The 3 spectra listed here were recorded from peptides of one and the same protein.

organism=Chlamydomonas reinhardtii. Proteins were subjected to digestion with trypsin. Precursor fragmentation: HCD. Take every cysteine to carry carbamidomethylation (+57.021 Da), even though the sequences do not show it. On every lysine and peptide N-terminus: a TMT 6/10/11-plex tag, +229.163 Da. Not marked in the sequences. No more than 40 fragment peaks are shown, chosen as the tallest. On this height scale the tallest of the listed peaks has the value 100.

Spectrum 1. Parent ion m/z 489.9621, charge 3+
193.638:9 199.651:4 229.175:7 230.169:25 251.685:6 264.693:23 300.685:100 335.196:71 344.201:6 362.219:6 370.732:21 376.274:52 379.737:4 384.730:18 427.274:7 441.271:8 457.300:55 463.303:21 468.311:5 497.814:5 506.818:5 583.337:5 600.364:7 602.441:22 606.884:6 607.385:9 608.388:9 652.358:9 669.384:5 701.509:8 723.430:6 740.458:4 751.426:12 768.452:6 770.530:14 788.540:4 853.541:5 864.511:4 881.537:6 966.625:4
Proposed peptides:
#1 RVDS[Phospho]VLLK (prob. 99%)
Peak assignments: 193.638: b1²⁺ | 230.169: tag ion | 300.685: b3²⁺ | 335.196: b4-H3PO4²⁺ | 376.274: y1 | 384.730: b5-H3PO4²⁺ | 441.271: b6-H3PO4²⁺ | 457.300: prec-H3PO4³⁺ | 468.311: b2-NH3 | 497.814: b7-H3PO4²⁺ | 583.337: b3-NH3 | 600.364: b3 | 602.441: y3 | 669.384: b4-H3PO4 | 701.509: y4 | 768.452: b5-H3PO4 | 770.530: y5-H3PO4 | 881.537: b6-H3PO4

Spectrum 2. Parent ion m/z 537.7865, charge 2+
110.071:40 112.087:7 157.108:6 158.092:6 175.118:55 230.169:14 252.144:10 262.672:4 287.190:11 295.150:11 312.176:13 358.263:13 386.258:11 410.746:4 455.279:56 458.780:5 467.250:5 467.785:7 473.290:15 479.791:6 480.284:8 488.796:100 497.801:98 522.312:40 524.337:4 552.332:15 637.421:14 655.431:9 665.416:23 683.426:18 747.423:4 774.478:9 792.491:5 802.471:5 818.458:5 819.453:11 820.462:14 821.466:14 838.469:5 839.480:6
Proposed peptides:
#1 GVS[Phospho]PLHR (prob. 99%)
Peak assignments: 110.071: immonium H | 112.087: immonium R-NH3 | 157.108: y1-H2O | 158.092: y1-NH3 | 175.118: y1 | 230.169: tag ion | 287.190: b1 | 295.150: y2-NH3 | 312.176: y2 | 358.263: a2 | 386.258: b2 | 455.279: b3-H3PO4 | 488.796: prec-H3PO4²⁺ | 522.312: y4 | 552.332: b4-H3PO4 | 665.416: b5-H3PO4 | 802.471: b6-H3PO4

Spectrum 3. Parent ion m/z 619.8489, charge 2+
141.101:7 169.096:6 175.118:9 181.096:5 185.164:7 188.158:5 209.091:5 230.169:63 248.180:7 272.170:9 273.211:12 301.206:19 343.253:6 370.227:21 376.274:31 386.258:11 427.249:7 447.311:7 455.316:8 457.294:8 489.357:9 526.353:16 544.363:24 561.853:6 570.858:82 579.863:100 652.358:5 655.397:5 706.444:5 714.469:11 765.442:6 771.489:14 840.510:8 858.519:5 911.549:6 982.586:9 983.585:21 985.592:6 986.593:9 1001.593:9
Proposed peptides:
#1 AS[Phospho]GPGALK (prob. 99%)
Peak assignments: 230.169: tag ion | 273.211: a1 | 301.206: b1 | 370.227: b2-H3PO4 | 376.274: y1 | 427.249: b3-H3PO4 | 489.357: y2 | 570.858: prec-H3PO4²⁺ | 652.358: b6-H3PO4 | 714.469: y5 | 765.442: b7-H3PO4 | 771.489: y6 | 840.510: y7-H3PO4

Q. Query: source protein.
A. TmcB/TmcC TPR repeats domain-containing protein (CHLRE_01g004157v5, A0A2K3E4W9).